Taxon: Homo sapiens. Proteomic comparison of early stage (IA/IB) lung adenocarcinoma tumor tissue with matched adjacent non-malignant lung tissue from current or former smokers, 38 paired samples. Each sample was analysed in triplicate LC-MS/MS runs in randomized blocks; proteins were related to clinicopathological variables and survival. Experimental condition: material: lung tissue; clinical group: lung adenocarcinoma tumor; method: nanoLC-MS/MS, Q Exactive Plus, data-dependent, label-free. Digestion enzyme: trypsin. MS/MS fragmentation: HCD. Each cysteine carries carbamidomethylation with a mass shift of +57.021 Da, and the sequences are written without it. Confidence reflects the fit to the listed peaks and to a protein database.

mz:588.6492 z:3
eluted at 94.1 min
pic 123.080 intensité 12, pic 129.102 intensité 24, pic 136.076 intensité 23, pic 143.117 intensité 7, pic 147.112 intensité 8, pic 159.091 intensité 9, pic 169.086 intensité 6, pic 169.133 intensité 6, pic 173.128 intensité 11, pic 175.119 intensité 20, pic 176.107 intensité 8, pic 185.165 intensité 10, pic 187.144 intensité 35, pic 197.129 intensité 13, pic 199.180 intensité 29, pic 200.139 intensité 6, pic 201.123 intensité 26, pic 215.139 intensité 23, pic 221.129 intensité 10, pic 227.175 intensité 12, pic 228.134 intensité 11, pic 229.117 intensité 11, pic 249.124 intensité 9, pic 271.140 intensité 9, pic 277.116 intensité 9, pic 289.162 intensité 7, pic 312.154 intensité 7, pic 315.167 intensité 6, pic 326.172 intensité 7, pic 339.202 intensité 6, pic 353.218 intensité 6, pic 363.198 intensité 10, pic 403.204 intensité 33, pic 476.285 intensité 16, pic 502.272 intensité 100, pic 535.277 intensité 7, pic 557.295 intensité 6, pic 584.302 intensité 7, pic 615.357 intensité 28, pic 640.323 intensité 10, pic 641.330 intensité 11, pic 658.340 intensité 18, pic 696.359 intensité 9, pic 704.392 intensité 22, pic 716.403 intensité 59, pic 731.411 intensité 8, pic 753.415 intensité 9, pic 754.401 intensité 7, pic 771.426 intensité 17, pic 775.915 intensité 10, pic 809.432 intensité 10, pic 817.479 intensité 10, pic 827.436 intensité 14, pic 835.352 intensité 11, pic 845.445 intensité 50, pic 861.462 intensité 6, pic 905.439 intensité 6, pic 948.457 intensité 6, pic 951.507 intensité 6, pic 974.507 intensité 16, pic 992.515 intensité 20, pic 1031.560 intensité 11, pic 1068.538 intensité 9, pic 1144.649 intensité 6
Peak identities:
internal SL-28: 173.128
y1: 175.119
a2: 187.144
b2-18: 197.129
internal LN-28: 200.139
internal SL: 201.123
b2: 215.139
internal LN: 228.134
internal FE-28: 249.124
internal FE: 277.116
y2: 289.162
internal SLN: 315.167
b3-18: 326.172
y3: 403.204
y4: 502.272
y5: 615.357
b6-18: 640.323
b6-18 iso1: 641.330
b6: 658.340
y6: 716.403
b7-18: 753.415
b7-17: 754.401
b7: 771.426
y7-18: 827.436
y7: 845.445
y8-18: 974.507
y8: 992.515
Ranking:
* LTESLNIFETIVNNR as its M+1 isotope [0.90]
Mods: none
Elemental formula: C77H127N21O26
Calculated mass: 1761.9261 Da
Bond coverage: 10 of 14
Organism: Homo sapiens
Precursor neutral mass: 1762.926 Da (M+1 peak)
Residues the ladder does not order: L1-T2, E3-N6